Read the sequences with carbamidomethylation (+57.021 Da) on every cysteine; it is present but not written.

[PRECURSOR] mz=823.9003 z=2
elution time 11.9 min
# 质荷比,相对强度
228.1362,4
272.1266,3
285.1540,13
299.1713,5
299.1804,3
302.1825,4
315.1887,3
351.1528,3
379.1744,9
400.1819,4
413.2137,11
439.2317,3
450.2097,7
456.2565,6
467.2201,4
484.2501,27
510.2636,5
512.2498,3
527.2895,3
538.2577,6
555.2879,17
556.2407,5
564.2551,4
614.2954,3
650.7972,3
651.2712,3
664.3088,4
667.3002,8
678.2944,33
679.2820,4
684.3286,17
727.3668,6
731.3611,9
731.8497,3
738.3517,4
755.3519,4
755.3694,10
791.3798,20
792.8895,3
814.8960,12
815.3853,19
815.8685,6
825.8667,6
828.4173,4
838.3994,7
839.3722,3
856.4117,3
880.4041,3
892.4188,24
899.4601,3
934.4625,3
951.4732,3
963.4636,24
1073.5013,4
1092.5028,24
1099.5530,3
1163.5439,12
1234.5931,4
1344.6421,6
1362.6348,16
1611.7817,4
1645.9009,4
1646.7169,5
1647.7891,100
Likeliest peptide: ANVQAAEATLNNAGM[Oxidation]R
ID confidence: 0.99
Alternatives: n/a
Calculated mass: 1645.7842 Da
Precursor error: +1.1 ppm
Intensity explained: 65%
Protein: Secretion protein HlyD family protein (Amuc_1382, B2UKT3)
Position in protein: 114-129
Taxon: Akkermansia muciniphila
Observed mass: 1645.786 Da
Residues whose order the peaks leave open: A1-N2, G14-R16
Ion assignments: [(379.17, "y_3 +GM[Oxidation]R"), (450.21, "y_4 +A"), (564.26, "y_5 +N"), (678.29, "y_6 +N"), (791.38, "y_7 +L"), (892.42, "y_8 +T"), (963.46, "y_9 +A"), (1092.50, "y_10 +E"), (1163.54, "y_11 +A"), (1234.59, "y_12 +A"), (1362.63, "y_13 +Q"), (731.36, "y_14++ +V"), (285.15, "b_3 +ANV"), (413.21, "b_4 +Q"), (484.25, "b_5 +A"), (555.29, "b_6 +A"), (684.33, "b_7 +E"), (755.37, "b_8 +A"), (856.41, "b_9 +T"), (614.30, "y_6-CH4SO"), (899.46, "y_9-CH4SO"), (1344.64, "y_13-H2O"), (467.22, "b_5-NH3"), (538.26, "b_6-NH3"), (667.30, "b_7-NH3"), (838.40, "b_9-H2O"), (951.47, "b_10-H2O"), (456.26, "a_5"), (527.29, "a_6"), (727.37, "a_8"), (828.42, "a_9"), (814.90, "p-H2O++"), (815.39, "p-NH3++"), (299.17, "int VQA"), (400.18, "int QAAE")]

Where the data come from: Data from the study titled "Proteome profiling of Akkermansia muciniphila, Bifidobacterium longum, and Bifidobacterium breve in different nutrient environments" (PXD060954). Source organism: Akkermansia muciniphila ATCC BAA-835. Recorded for this sample: strain: ATCC BAA-835; treatment: monoculture; medium: BHI base medium; material: cell pellet; time: 24 h. Digestion protease: trypsin. For these measurements the instrument was timsTOF Pro.